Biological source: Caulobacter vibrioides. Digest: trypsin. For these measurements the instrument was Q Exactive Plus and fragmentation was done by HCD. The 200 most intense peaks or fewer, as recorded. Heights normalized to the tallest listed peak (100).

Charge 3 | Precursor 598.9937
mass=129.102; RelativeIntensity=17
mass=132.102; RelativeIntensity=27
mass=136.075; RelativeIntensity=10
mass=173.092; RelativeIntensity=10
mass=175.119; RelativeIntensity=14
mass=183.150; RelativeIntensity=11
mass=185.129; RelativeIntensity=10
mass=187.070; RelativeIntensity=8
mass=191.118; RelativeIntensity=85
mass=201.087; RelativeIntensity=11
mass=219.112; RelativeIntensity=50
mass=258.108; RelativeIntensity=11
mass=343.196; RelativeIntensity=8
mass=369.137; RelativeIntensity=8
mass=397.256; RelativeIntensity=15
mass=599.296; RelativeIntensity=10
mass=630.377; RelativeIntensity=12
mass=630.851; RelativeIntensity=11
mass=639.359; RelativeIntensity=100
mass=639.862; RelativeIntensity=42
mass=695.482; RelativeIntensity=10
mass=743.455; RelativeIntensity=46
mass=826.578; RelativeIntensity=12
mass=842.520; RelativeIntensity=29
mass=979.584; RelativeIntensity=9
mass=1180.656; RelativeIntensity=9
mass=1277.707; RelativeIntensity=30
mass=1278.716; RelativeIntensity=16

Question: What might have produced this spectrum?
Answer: FAEGLPSNHVLLWGVR (0.99)

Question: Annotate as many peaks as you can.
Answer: y11²⁺ (639.36), a2 (191.12), b2 (219.11), y6 (743.46), y11²⁺ 13C (639.86), y11 (1277.71), y7 (842.52), y11 13C (1278.72), y1 (175.12), y5 (630.38), internal AE (201.09), internal AEG (258.11), internal AE-CO (173.09), y8 (979.58), y10 (1180.66), internal EG (187.07)

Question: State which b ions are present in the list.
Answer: b2.